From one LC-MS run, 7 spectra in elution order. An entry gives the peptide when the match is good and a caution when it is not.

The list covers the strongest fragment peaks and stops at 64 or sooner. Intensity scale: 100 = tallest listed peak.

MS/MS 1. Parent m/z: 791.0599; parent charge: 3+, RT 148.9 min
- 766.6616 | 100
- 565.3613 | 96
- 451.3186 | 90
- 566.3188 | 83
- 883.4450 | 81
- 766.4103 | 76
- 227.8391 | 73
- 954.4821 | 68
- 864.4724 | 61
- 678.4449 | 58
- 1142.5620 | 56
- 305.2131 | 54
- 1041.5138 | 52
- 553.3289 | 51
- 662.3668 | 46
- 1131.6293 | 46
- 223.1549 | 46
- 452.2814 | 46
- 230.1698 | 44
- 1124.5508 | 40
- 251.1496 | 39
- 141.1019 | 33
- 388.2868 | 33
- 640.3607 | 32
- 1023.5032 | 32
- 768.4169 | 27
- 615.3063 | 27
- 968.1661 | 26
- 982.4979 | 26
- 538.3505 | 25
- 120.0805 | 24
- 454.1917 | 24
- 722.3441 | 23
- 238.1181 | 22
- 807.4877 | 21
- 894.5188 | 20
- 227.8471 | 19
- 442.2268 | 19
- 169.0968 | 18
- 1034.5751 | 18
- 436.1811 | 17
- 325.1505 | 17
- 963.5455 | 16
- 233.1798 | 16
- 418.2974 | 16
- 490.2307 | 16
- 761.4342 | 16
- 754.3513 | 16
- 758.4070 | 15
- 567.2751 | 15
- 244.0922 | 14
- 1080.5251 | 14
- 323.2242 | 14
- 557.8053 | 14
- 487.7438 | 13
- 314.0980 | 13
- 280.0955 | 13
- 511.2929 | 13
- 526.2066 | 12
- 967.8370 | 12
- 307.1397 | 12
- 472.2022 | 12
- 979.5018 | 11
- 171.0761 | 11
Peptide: (+304.21)-FTSQDASTPAS(+79.97)SELNK(+304.21)
Assignment confidence: fairly high
Other possibilities: (+304.21)-FTSQDASTPASS(+79.97)ELNK(+304.21) - very low
Fragment ions (top candidate): 451.3186 -> y1, 565.3613 -> y2, 678.4449 -> y3, 807.4877 -> y4, 894.5188 -> y5, 615.3063 -> y8 2+, 452.2814 -> b1, 553.3289 -> b2, 640.3607 -> b3, 768.4169 -> b4, 883.4450 -> b5, 954.4821 -> b6, 1041.5138 -> b7, 1142.5620 -> b8, 963.5455 -> y6-H3PO4, 1034.5751 -> y7-H3PO4, 1131.6293 -> y8-H3PO4, 566.3188 -> y8-H3PO4 2+, 1023.5032 -> b7-H2O, 1124.5508 -> b8-H2O, 141.1019 -> internal PA-CO, 169.0968 -> internal PA, 244.0922 -> internal QD, 120.0805 -> imm. F, 305.2131 -> tag ion

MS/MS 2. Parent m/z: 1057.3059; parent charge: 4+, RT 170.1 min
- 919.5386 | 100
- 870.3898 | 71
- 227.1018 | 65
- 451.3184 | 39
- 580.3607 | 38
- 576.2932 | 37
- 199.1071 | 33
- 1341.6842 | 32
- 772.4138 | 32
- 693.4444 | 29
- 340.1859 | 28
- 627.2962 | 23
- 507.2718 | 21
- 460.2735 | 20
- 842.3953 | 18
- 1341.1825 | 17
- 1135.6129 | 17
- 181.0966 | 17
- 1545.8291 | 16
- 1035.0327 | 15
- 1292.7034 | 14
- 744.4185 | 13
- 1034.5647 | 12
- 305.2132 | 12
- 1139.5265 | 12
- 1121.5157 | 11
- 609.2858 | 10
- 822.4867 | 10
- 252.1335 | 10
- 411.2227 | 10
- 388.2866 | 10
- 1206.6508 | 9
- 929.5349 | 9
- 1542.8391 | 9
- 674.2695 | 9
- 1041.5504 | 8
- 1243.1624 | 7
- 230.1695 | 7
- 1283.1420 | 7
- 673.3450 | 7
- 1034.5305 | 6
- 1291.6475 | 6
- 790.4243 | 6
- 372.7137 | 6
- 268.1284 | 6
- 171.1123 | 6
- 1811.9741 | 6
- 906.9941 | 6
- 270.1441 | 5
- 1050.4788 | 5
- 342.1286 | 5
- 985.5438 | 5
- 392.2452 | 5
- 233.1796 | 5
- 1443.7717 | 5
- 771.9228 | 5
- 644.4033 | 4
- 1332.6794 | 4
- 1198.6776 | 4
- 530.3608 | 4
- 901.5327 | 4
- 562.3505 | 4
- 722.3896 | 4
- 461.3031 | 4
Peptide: (+304.21)-SDS(+79.97)PVPTAPTSGGPK(+304.21)PSTASAVPELATDPELEK(+304.21)
Assignment confidence: high
Fragment ions: 451.3184 -> y1, 580.3607 -> y2, 693.4444 -> y3, 822.4867 -> y4, 919.5386 -> y5, 460.2735 -> y5 2+, 1034.5647 -> y6, 1135.6129 -> y7, 1206.6508 -> y8, 1545.8291 -> y11, 392.2452 -> b1, 507.2718 -> b2, 674.2695 -> b3, 870.3898 -> b5, 1139.5265 -> b8, 1034.5305 -> b15 2+, 1291.6475 -> b21 2+, 1341.1825 -> b22 2+, 562.3505 -> y2-H2O, 901.5327 -> y5-H2O, 576.2932 -> b3-H3PO4, 673.3450 -> b4-H3PO4, 772.4138 -> b5-H3PO4, 1050.4788 -> b7-H2O, 1041.5504 -> b8-H3PO4, 1121.5157 -> b8-H2O, 985.5438 -> b15-H3PO4 2+, 1283.1420 -> b21-NH3 2+, 1332.6794 -> b22-NH3 2+, 842.3953 -> a5, 171.1123 -> internal AV, 181.0966 -> internal PT-H2O, 199.1071 -> internal PT, 227.1018 -> internal PE, 252.1335 -> internal PTA-H2O, 270.1441 -> internal PTA, 340.1859 -> internal PEL, 342.1286 -> internal DPE, 411.2227 -> internal PELA, 530.3608 -> internal PK(+304.21), 627.2962 -> internal PELATD, 644.4033 -> internal GGPK(+304.21), 305.2132 -> tag ion, 1035.0327 -> b15 2+ isotope, 1341.6842 -> b22 2+ isotope

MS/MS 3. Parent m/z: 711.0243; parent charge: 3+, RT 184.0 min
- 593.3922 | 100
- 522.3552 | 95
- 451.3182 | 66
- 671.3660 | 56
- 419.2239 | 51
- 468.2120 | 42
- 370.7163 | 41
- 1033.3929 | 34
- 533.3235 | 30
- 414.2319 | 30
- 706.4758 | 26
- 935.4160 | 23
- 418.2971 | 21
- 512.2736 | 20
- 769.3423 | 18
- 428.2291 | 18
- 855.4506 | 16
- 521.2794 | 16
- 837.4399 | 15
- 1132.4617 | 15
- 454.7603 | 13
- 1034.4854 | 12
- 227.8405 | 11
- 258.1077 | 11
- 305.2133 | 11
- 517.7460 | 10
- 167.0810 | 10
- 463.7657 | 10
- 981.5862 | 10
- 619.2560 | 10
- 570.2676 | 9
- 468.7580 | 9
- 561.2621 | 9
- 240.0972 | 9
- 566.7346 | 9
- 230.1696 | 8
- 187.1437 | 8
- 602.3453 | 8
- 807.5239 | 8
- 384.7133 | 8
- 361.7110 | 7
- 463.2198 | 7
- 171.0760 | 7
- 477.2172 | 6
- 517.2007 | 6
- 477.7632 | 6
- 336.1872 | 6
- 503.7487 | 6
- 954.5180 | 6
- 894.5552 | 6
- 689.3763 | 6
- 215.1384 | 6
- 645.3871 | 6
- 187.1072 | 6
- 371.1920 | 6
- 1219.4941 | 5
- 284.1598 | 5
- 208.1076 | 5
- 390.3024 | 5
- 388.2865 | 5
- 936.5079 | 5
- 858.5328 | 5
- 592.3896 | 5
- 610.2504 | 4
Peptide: (+304.21)-LDS(+79.97)S(+79.97)PSVSSTLAAK(+304.21)
Assignment confidence: fairly high
Fragment ions: 451.3182 -> y1, 522.3552 -> y2, 593.3922 -> y3, 706.4758 -> y4, 807.5239 -> y5, 894.5552 -> y6, 981.5862 -> y7, 418.2971 -> b1, 533.3235 -> b2, 602.3453 -> b3-H3PO4, 769.3423 -> b4-H3PO4, 1033.3929 -> b6-H2O, 1132.4617 -> b7-H2O, 1219.4941 -> b8-H2O, 390.3024 -> a1, 187.1072 -> internal SV, 187.1437 -> internal TL-CO, 215.1384 -> internal TL, 284.1598 -> internal PSV, 371.1920 -> internal PSVS, 305.2133 -> tag ion

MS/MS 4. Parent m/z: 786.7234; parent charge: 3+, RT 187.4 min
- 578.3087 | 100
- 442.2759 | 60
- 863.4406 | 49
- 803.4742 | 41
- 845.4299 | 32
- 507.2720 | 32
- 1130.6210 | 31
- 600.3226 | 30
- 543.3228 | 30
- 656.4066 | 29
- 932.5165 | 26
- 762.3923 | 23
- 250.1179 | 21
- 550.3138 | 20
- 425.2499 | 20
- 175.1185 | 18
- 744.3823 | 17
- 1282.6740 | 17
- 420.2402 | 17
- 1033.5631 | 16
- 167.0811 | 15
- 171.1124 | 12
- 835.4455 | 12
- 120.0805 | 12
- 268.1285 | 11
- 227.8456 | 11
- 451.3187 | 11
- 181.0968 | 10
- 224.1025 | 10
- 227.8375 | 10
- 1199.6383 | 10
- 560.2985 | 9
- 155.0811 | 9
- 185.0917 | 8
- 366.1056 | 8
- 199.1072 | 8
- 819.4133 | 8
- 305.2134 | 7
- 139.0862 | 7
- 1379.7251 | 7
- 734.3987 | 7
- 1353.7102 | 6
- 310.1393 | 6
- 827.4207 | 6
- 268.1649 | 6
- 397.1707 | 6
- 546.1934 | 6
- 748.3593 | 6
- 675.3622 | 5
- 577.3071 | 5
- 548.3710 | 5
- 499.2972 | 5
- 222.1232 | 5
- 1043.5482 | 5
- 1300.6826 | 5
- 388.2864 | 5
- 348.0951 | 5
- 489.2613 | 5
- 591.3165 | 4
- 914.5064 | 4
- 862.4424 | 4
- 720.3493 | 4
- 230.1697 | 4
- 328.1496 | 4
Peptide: (+304.21)-DSAPSTPTS(+79.97)PTEFLTPGLR
Assignment confidence: high
Fragment ions: 175.1185 -> y1, 442.2759 -> y4, 543.3228 -> y5, 656.4066 -> y6, 803.4742 -> y7, 932.5165 -> y8, 1033.5631 -> y9, 1130.6210 -> y10, 748.3593 -> y13 2+, 420.2402 -> b1, 507.2720 -> b2, 578.3087 -> b3, 675.3622 -> b4, 762.3923 -> b5, 863.4406 -> b6, 425.2499 -> y4-NH3, 914.5064 -> y8-H2O, 1199.6383 -> y11-H3PO4, 600.3226 -> y11-H3PO4 2+, 1300.6826 -> y12-H3PO4, 489.2613 -> b2-H2O, 560.2985 -> b3-H2O, 744.3823 -> b5-H2O, 845.4299 -> b6-H2O, 550.3138 -> a3, 734.3987 -> a5, 835.4455 -> a6, 155.0811 -> internal PG, 167.0811 -> internal PS-H2O, 171.1124 -> internal GL, 181.0968 -> internal TP-H2O, 185.0917 -> internal PS, 199.1072 -> internal TP, 268.1649 -> internal PGL, 310.1393 -> internal PTE-H2O, 328.1496 -> internal PTE, 348.0951 -> internal PTS(+79.97)-H2O, 366.1056 -> internal PTS(+79.97), 120.0805 -> imm. F, 305.2134 -> tag ion

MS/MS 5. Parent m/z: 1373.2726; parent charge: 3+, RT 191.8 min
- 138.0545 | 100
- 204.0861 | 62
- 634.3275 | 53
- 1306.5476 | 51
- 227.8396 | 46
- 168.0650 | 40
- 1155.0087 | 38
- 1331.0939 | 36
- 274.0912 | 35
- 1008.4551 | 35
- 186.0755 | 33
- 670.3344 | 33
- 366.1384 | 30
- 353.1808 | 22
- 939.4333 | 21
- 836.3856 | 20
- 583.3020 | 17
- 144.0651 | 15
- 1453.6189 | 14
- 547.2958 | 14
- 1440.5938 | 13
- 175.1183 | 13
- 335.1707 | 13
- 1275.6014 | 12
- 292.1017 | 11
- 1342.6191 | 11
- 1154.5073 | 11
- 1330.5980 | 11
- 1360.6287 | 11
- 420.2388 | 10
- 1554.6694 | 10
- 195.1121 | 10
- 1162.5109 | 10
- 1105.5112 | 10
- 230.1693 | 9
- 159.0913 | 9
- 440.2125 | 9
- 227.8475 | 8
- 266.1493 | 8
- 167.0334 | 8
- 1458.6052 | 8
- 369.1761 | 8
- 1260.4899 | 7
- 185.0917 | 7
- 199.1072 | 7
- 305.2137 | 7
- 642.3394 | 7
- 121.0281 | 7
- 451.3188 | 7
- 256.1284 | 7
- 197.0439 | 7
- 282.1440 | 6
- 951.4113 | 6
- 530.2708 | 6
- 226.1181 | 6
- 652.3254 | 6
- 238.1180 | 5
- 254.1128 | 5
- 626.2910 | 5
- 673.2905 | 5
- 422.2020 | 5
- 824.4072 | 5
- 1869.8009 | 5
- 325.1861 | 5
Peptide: (+304.21)-DYSPGDS(+79.97)PPGTPPASPPSSAWQTFPEEDSDSPQFR
Assignment confidence: high
Fragment ions: 175.1183 -> y1, 547.2958 -> y4, 634.3275 -> y5, 836.3856 -> y7, 951.4113 -> y8, 1306.5476 -> y11, 1453.6189 -> y12, 1554.6694 -> y13, 1154.5073 -> y20 2+, 1330.5980 -> y24 2+, 420.2388 -> b1, 583.3020 -> b2, 670.3344 -> b3, 824.4072 -> b5, 939.4333 -> b6, 1458.6052 -> b11, 530.2708 -> y4-NH3, 652.3254 -> b3-H2O, 1008.4551 -> b7-H3PO4, 1105.5112 -> b8-H3PO4, 1360.6287 -> b11-H3PO4, 1440.5938 -> b11-H2O, 642.3394 -> a3, 238.1180 -> internal PGT-H2O, 256.1284 -> internal PGT, 266.1493 -> internal PPA, 282.1440 -> internal SPP, 353.1808 -> internal PPGT, 369.1761 -> internal SPPS, 440.2125 -> internal PPSSA, 626.2910 -> internal PPSSAW, 159.0913 -> imm. W, 305.2137 -> tag ion

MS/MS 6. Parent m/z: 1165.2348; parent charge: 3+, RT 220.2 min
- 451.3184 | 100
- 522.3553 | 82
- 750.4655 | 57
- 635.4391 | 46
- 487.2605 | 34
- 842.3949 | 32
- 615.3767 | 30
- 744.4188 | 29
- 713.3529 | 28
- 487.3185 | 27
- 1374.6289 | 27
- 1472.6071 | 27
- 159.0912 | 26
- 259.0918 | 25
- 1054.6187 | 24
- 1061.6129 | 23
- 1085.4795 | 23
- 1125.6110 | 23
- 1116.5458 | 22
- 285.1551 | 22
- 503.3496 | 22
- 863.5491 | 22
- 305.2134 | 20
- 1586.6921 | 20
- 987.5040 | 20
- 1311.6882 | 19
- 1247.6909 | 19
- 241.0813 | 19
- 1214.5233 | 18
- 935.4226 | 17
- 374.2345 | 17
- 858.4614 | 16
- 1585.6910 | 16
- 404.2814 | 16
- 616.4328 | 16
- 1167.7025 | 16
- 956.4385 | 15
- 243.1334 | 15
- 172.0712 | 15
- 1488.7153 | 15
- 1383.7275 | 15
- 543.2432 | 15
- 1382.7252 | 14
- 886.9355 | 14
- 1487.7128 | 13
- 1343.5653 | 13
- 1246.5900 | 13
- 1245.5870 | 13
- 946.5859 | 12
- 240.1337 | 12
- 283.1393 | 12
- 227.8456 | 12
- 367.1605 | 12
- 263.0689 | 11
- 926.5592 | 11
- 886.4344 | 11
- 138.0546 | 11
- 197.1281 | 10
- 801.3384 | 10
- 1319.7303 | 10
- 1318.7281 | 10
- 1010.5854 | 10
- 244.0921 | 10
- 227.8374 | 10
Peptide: (+304.21)-S(+79.97)LQENEEEEIGNLELAWDM(+15.99)LDLAK(+304.21)
Assignment confidence: high
Fragment ions: 451.3184 -> y1, 522.3553 -> y2, 635.4391 -> y3, 750.4655 -> y4, 863.5491 -> y5, 1010.5854 -> y6, 1125.6110 -> y7, 1311.6882 -> y8, 1382.7252 -> y9, 713.3529 -> b3, 842.3949 -> b4, 956.4385 -> b5, 1085.4795 -> b6, 1214.5233 -> b7, 1343.5653 -> b8, 1472.6071 -> b9, 1585.6910 -> b10, 946.5859 -> y6-CH4SO, 1061.6129 -> y7-CH4SO, 1247.6909 -> y8-CH4SO, 1318.7281 -> y9-CH4SO, 487.3185 -> b2-H3PO4, 615.3767 -> b3-H3PO4, 744.4188 -> b4-H3PO4, 858.4614 -> b5-H3PO4, 987.5040 -> b6-H3PO4, 1116.5458 -> b7-H3PO4, 1245.5870 -> b8-H3PO4, 1374.6289 -> b9-H3PO4, 1487.7128 -> b10-H3PO4, 172.0712 -> internal GN, 241.0813 -> internal EE-H2O, 243.1334 -> internal EI, 244.0921 -> internal EN, 259.0918 -> internal EE, 263.0689 -> internal DM(+15.99), 285.1551 -> internal IGN, 159.0912 -> imm. W, 305.2134 -> tag ion, 1246.5900 -> b8-H3PO4 isotope, 1319.7303 -> y9-CH4SO isotope, 1383.7275 -> y9 isotope, 1488.7153 -> b10-H3PO4 isotope, 1586.6921 -> b10 isotope

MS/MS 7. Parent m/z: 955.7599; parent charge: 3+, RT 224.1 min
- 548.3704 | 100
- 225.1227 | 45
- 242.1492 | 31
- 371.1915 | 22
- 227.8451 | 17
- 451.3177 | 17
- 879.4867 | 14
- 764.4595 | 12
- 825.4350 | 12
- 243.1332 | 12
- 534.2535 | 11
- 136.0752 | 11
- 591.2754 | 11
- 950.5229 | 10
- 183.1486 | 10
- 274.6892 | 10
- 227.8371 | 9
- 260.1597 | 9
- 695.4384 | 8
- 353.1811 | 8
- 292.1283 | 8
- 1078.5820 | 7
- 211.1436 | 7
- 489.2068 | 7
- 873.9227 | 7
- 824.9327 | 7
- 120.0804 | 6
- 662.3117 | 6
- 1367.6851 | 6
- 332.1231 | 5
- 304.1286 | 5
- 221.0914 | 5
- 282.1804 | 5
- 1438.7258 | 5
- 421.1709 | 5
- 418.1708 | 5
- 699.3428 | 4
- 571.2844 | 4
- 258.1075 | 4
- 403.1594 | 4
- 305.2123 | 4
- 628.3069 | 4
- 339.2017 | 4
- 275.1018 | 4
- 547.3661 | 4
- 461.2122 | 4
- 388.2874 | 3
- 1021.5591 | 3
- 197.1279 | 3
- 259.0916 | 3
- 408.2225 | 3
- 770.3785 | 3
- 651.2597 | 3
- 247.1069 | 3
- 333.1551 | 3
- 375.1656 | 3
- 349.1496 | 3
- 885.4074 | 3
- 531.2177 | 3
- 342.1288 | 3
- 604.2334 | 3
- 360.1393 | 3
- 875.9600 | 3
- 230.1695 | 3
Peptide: (+42.01)-SLQYGAEETPLAGS(+79.97)YGAADS(+79.97)FPK(+304.21)
Assignment confidence: medium
Other possibilities: (+42.01)-SLQYGAEET(+79.97)PLAGSYGAADS(+79.97)FPK(+304.21) - very low; (+42.01)-SLQYGAEETPLAGSY(+79.97)GAADS(+79.97)FPK(+304.21) - very low
Fragment ions (top candidate): 451.3177 -> y1, 548.3704 -> y2, 274.6892 -> y2 2+, 695.4384 -> y3, 243.1332 -> b2, 371.1915 -> b3, 534.2535 -> b4, 591.2754 -> b5, 662.3117 -> b6, 764.4595 -> y4-H3PO4, 879.4867 -> y5-H3PO4, 950.5229 -> y6-H3PO4, 1021.5591 -> y7-H3PO4, 1078.5820 -> y8-H3PO4, 873.9227 -> y14-H3PO4 2+, 225.1227 -> b2-H2O, 353.1811 -> b3-H2O, 183.1486 -> internal PL-CO, 211.1436 -> internal PL, 221.0914 -> internal YG, 242.1492 -> internal LQ, 258.1075 -> internal GAE, 259.0916 -> internal EE, 282.1804 -> internal PLA, 292.1283 -> internal QY, 339.2017 -> internal PLAG, 342.1288 -> internal EET-H2O, 349.1496 -> internal QYG, 360.1393 -> internal EET, 421.1709 -> internal YGAE, 120.0804 -> imm. F, 136.0752 -> imm. Y, 305.2123 -> tag ion

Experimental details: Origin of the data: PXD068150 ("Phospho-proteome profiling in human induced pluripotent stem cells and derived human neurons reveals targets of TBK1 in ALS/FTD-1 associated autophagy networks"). Source organism: Homo sapiens. The protein sample was treated with trypsin for digestion. Acquired with HCD fragmentation.